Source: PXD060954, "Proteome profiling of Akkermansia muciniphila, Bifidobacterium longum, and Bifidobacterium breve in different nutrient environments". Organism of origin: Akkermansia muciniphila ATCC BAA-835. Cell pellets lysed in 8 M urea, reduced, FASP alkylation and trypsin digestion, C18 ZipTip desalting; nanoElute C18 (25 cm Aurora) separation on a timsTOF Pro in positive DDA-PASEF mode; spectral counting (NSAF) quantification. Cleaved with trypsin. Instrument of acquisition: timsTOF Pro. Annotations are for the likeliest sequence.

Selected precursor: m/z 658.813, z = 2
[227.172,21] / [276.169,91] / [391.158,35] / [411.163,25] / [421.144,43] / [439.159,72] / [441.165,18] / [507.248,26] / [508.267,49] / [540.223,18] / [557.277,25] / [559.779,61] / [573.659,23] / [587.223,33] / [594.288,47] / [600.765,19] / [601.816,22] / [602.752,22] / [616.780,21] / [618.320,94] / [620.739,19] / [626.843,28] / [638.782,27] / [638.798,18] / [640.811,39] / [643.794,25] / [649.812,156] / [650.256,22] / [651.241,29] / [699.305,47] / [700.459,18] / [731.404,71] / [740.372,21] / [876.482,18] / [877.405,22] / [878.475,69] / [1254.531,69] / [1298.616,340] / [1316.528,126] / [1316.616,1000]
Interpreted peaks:
1316.616  precursor
649.812  precursor-H2O(2+)
618.320  y5
276.169  y2
439.159  b4
731.404  y6
878.475  y7
508.267  y8(2+)
594.288  y10(2+)
699.305  b6
421.144  b4-H2O
557.277  y9-NH3(2+)
411.163  a4
Sequence: EGDHFILNDTR (confidence 0.99)
PTMs: none
Intensity explained: 61%
Bond coverage: 6 of 10
Protein match: S-adenosylmethionine:tRNA ribosyltransferase-isomerase (queA, B2UQ15)
Protein positions: 56-66
Taxon: Akkermansia muciniphila
Order taken from the database: G2-D3, L7-D9, T10-R11